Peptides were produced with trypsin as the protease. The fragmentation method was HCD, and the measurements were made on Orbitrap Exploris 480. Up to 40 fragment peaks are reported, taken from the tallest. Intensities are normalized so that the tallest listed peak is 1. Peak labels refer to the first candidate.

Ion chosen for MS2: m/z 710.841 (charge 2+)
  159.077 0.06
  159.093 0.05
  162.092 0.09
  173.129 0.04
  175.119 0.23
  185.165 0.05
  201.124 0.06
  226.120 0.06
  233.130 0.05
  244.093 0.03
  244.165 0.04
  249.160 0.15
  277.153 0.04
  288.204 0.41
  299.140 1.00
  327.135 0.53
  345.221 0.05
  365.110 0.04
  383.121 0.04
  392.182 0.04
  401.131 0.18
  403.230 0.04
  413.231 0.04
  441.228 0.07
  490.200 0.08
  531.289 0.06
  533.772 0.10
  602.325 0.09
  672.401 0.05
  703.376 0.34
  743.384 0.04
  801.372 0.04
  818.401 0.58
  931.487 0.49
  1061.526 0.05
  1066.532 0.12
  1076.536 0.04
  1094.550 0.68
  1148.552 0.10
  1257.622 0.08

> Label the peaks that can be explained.
- y1+, 175.119
- y2+, 288.204
- y3+, 403.230
- y4+, 531.289
- y5+, 602.325
- y6+, 703.376
- y7+, 818.401
- y8+, 931.487
- y9+, 1094.550
- y10+, 1257.622
- b2+, 327.135
- b3+, 490.200
- y7-NH3+, 801.372
- y9-H2O+, 1076.536
- a2+, 299.140
- QD internal, 244.093
- YL-CO internal, 249.160
- YL internal, 277.153
- YLD internal, 392.182

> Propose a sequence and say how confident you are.
#1 YYYLDTAQDLR, 99%